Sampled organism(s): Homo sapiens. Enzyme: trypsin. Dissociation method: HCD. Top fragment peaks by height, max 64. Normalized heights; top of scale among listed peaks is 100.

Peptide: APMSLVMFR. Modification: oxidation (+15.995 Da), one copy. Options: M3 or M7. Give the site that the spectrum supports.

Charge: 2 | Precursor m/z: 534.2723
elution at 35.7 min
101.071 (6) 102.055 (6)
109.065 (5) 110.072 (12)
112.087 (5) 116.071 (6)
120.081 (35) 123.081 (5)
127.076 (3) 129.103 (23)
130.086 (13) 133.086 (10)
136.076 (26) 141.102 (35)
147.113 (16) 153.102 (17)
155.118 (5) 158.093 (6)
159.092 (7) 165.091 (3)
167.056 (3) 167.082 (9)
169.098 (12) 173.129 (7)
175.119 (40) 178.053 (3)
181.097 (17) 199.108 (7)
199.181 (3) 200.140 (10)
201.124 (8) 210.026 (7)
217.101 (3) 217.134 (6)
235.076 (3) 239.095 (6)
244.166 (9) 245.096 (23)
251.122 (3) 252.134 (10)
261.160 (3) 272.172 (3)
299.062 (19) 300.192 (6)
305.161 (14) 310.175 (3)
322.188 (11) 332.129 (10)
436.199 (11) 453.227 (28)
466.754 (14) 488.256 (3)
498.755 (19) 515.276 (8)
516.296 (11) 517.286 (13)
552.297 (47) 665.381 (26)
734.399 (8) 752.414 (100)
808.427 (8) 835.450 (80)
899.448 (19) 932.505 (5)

With the modification on M3 there is a fit to y3 at 453.227, y4 at 552.297 and y6 at 752.414; with it on M7 there is not. The peptide is APM[Oxidation]SLVMFR, with the modification on M3.

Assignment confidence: 99%
Annotation:
| m/z | ion |
|---|---|
| 175.119 | y1 |
| 322.188 | y2 |
| 453.227 | y3 |
| 552.297 | y4 |
| 665.381 | y5 |
| 752.414 | y6 |
| 899.448 | y7 |
| 498.755 | y8++ |
| 169.098 | b2 |
| 158.093 | y1-NH3 |
| 305.161 | y2-NH3 |
| 436.199 | y3-NH3 |
| 734.399 | y6-H2O |
| 835.450 | y7-CH4SO |
| 932.505 | y8-CH4SO |
| 466.754 | y8-CH4SO++ |
| 252.134 | b3-CH4SO |
| 141.102 | a2 |
| 173.129 | int(SL-CO) |
| 201.124 | int(SL) |
| 217.101 | int(PM[Oxidation]-CO) |
| 235.076 | int(M[Oxidation]S) |
| 245.096 | int(PM[Oxidation]) |
| 300.192 | int(SLV) |
| 332.129 | int(PM[Oxidation]S) |
| 112.087 | immonium R-NH3 |
| 120.081 | immonium F |